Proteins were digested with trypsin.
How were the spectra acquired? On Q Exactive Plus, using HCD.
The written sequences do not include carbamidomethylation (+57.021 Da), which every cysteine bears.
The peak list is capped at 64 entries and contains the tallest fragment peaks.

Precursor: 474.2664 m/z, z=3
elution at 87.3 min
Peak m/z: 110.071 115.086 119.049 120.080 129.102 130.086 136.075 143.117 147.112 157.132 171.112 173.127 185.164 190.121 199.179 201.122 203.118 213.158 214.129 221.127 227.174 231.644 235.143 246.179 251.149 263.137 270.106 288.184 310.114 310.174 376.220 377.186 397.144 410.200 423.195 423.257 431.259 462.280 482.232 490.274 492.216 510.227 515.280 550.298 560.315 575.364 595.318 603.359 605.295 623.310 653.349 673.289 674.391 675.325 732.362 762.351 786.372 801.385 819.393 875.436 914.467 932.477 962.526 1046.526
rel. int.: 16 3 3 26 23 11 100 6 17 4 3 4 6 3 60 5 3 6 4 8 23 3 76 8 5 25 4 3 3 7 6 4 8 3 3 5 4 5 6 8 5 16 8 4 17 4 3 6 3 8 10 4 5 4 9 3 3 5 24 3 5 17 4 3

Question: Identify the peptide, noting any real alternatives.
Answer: YVLILSGDHIYK
Match probability: 99%
Not ruled out: none found

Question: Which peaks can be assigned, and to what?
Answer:
136.08 → imm Y
235.14 → a2
199.18 → internal LI-CO
263.14 → b2
819.39 → y7
227.17 → internal LI
129.10 → y1-H2O
147.11 → y1
932.48 → y8
560.32 → y4
110.07 → imm H
130.09 → y1-NH3
732.36 → y6
397.14 → internal SGDH
310.17 → y2
213.16 → internal VL
185.16 → internal VL-CO
376.22 → b3
201.12 → internal LS
914.47 → y8-H2O
801.39 → y7-H2O
251.15 → internal HI
423.26 → y3
173.13 → internal LS-CO
310.11 → internal GDH
423.20 → internal GDHI
410.20 → y7++